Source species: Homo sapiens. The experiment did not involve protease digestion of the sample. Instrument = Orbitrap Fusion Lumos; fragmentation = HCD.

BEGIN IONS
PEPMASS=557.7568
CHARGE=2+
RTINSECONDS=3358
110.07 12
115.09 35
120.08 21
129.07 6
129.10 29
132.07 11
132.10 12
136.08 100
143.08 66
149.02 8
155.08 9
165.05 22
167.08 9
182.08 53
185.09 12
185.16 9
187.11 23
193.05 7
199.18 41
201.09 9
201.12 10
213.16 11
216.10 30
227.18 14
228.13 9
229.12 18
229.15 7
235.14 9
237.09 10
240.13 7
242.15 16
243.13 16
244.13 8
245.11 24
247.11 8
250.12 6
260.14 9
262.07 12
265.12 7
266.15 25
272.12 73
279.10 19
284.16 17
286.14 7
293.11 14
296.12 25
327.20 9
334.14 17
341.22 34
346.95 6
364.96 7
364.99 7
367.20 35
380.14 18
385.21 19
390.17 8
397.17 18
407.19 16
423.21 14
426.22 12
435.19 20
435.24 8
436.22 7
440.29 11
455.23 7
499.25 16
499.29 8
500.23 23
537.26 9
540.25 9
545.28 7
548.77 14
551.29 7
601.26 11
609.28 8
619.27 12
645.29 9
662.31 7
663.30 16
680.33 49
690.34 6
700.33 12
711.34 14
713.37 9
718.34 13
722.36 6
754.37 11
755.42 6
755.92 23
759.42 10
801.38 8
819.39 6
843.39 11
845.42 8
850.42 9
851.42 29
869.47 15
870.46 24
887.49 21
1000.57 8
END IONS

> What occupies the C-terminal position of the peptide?
Tyrosine (Y).

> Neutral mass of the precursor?
The expression (m/z − 1.00728) × 2 evaluates to 1113.499 Da.

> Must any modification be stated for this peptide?
Negative.

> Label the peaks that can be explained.
182.08 y(1); 296.12 y(2); 397.17 y(3); 680.33 y(6); 843.39 y(7); 143.08 b(2); 272.12 b(3); 435.19 b(4); 619.27 b(6); 718.34 b(7); 819.39 b(8); 279.10 y(2)-17; 380.14 y(3)-17; 662.31 y(6)-18; 663.30 y(6)-17; 601.26 b(6)-18; 700.33 b(7)-18; 801.38 b(8)-18; 115.09 a(2); 244.13 a(3); 407.19 a(4); 690.34 a(7); 266.15 internal-PSV-18; 284.16 internal-PSV; 385.21 internal-PSVT; 390.17 internal-EYP; 499.25 internal-PSVTN; 136.08 immonium Y

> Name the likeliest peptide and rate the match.
AAEYPSVTNY
Confidence: 99%

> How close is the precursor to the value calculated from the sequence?
The calculated m/z is 557.7562, so the error is +1.1 ppm.